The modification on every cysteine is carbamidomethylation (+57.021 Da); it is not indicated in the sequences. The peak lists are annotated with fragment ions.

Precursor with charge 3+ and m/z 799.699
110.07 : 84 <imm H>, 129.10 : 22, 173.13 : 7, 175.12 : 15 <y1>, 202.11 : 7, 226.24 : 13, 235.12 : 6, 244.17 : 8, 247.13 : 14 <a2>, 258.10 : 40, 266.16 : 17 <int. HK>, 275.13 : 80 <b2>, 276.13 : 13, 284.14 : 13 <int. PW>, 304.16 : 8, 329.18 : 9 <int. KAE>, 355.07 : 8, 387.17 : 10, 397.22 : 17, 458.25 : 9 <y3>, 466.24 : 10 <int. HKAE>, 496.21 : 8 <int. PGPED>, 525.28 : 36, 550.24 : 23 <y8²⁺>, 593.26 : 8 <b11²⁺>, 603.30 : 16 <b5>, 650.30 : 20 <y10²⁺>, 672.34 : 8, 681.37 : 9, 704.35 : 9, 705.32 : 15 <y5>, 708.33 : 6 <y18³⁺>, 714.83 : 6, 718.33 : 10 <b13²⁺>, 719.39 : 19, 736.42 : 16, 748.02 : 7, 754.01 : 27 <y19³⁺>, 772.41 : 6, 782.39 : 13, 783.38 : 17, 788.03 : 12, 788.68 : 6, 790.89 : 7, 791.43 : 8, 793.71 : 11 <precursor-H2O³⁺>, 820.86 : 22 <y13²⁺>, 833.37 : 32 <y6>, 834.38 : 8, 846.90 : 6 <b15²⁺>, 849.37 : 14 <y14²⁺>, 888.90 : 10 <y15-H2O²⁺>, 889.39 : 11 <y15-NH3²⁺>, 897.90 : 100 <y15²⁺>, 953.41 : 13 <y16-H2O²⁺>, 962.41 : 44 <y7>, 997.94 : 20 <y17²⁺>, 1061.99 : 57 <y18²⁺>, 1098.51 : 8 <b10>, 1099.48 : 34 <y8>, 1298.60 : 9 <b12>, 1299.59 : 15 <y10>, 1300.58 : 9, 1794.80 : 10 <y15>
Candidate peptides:
1) HHKAEPGPEDSLHEQCSPWR, 99%
Modified residues: only the fixed ones
Molecular formula: C102H149N33O33S
Monoisotopic mass: 2396.0716 Da
Matched intensity: 69%
Backbone bonds with an ion: 14 of 19
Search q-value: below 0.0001
Observed mass: 2396.075 Da

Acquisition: The digesting enzyme was trypsin. Data acquired on Orbitrap Exploris 480.